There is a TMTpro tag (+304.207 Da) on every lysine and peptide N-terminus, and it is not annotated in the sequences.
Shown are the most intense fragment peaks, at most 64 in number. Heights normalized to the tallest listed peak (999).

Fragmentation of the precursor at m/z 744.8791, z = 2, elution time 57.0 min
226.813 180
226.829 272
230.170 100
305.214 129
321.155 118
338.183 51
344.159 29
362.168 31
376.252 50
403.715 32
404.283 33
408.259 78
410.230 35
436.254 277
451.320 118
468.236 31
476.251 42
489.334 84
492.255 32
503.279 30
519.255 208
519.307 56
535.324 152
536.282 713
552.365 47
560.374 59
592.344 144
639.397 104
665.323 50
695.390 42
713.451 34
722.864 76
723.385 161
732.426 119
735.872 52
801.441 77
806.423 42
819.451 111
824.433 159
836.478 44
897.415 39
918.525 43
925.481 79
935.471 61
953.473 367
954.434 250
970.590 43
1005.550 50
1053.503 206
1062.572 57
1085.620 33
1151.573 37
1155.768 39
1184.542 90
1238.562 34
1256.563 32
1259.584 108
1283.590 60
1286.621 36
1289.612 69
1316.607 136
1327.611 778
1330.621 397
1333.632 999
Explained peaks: 536.282 = y4 | 953.473 = b6 | 436.254 = b1 | 954.434 = y8 | 519.255 = y4-NH3 | 1053.503 = y9 | 723.385 = b4 | 824.433 = b5 | 535.324 = b2 | 592.344 = b3 | 305.214 = whole tag | 321.155 = y2-NH3 | 925.481 = a6 | 408.259 = a1 | 935.471 = b6-H2O | 735.872 = parent-H2O++ | 338.183 = y2 | 665.323 = y5 | 695.390 = a4 | 806.423 = b5-H2O | 897.415 = y7 | 1151.573 = b8 | 362.168 = int(PTY) | 344.159 = int(PTY-H2O)
Call: MVGMTEPTYR
Confidence in the match: high
Calculated mass: 1487.7437 Da | Precursor error: -0.0 ppm | Cleavages seen: 7 of 9 | From protein: Uncharacterized protein (Bd3026, Q6MIW9) | Protein positions: 616-625 | Observed mass: 1487.744 Da | Residues whose order the peaks leave open: P7-T8, Y9-R10

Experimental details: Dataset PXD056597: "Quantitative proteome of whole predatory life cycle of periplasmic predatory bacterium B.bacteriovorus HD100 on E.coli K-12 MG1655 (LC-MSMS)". Material from Bdellovibrio bacteriovorus HD100 was analysed. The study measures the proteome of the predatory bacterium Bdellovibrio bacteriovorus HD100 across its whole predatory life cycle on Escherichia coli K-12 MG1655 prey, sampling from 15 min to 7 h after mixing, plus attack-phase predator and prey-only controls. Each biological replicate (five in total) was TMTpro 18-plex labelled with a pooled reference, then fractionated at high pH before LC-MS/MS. Sample details: strain: HD100 and K-12 MG1655; material: cell pellet; genotype: wild type; medium: Ca/HEPES buffer. The proteins underwent trypsin digestion. Instrument for these spectra: Orbitrap Fusion Lumos.